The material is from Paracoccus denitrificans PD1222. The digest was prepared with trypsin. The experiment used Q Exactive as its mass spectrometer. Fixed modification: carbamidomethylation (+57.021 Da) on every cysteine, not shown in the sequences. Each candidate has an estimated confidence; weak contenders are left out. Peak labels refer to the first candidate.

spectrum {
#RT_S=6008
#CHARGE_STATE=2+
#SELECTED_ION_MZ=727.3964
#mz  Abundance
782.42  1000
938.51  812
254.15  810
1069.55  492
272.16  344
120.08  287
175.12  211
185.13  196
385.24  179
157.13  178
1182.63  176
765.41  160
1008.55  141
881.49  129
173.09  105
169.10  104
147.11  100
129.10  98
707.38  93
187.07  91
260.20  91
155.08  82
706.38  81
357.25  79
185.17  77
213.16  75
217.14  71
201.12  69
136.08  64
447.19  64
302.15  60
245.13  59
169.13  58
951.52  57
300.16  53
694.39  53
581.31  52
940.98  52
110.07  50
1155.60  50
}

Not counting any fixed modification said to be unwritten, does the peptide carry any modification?
No.

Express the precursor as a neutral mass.
Taking the proton mass 1.00728 off the m/z and then multiplying by 2 gives 1452.778 Da.

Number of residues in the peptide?
13 amino acid residues.

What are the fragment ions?
782.42 y6
938.51 y8
254.15 b3-H2O
1069.55 y9
272.16 b3
120.08 immonium F
175.12 y1
385.24 b4
1182.63 y10
881.49 y7
173.09 b2
155.08 b2-H2O
357.25 a4
185.17 internal VL-CO
213.16 internal VL
217.14 internal LM-CO
201.12 internal TV
136.08 immonium Y
302.15 internal LMG
245.13 internal LM

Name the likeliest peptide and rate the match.
ATVLMGVPTFYVR - almost certain, 99%

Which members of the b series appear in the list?
b2, b3 and b4.

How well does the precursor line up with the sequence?
Expected m/z 727.3972; deviation -1.1 ppm.

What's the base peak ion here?
The m/z 782.42 peak is y6, meaning the last 6 residues (PTFYVR), charge 1+.